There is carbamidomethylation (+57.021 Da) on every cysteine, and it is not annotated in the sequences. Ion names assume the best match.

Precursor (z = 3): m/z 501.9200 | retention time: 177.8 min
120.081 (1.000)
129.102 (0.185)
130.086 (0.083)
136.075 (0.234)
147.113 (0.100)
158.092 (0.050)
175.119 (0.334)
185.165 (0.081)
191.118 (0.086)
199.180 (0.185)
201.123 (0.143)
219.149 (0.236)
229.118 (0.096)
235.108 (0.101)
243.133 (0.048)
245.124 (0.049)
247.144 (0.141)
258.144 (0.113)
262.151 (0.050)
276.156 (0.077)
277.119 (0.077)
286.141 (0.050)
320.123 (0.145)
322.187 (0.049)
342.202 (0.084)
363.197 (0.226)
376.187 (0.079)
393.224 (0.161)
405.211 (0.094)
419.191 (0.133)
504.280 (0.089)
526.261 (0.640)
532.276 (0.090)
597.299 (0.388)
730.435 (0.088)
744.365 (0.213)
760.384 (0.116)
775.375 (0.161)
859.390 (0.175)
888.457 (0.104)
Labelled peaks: 175.12: y1 +R; 262.15: y2 +S; 363.20: y3 +T; 526.26: y4 +Y; 597.30: y5 +A; 744.37: y6 +F; 859.39: y7 +D; 247.14: b2 +VF; 419.19: b4 +GD; 532.28: b5 +I; 760.38: b7 +LD; 158.09: y1-NH3; 245.12: y2-NH3; 219.15: a2; 504.28: a5; 201.12: int(DI-CO); 229.12: int(DI); 235.11: int(AY); 286.14: int(GDI); 320.12: int(FGD); 342.20: int(DIL); 376.19: int(LDF); 120.08: immonium F; 136.08: immonium Y
ID: VFGDILDFAYTSR
Confidence: 99%
Precursor mass error: -1.6 ppm
Share of listed intensity explained: 74%
Measured neutral mass: 1502.738 Da

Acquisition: The sample was sourced from Homo sapiens. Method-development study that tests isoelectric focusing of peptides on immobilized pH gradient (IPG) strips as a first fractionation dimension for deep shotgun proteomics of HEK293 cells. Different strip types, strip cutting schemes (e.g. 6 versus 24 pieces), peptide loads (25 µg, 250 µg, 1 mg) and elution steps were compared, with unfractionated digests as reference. Experimental condition: run type: fraction series; strain: HEK293; material: cells; dose: 250 µg peptide; fraction: 02. Proteins were cut into peptides with trypsin. Fragmentation = HCD.